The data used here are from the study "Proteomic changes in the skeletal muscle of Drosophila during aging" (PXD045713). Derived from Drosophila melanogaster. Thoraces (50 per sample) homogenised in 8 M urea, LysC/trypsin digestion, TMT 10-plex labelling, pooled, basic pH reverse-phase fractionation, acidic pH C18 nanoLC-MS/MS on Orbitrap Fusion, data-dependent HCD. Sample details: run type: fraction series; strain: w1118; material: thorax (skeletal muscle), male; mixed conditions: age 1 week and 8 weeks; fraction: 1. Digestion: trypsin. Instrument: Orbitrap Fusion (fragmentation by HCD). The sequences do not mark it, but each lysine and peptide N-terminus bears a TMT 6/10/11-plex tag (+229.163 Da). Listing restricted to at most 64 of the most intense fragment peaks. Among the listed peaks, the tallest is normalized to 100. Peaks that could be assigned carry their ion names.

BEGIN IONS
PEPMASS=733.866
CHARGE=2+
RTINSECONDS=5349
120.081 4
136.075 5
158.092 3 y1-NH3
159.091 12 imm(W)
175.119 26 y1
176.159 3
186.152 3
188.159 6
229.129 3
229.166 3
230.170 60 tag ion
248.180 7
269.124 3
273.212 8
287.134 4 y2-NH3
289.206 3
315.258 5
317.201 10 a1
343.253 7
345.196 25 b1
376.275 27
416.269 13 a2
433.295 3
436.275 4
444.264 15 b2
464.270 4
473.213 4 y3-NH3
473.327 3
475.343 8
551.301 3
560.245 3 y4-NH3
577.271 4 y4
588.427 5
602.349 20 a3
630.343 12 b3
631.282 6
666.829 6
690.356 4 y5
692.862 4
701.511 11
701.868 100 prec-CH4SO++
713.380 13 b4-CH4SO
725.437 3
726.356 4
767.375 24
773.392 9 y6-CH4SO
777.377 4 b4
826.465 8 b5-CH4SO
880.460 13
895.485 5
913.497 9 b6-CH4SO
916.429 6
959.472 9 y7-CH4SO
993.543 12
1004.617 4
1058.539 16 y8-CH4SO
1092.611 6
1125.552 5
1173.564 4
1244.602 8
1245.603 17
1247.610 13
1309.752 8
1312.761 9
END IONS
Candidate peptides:
- DVWM[+15.9949]LSWER (confident)
From protein: Short stop, isoform H (shot, A1Z9J3)
Location: 8328-8336
Species: Drosophila melanogaster
Precursor neutral mass: 1465.717 Da
Order not fixed by the main ion series: S6-E8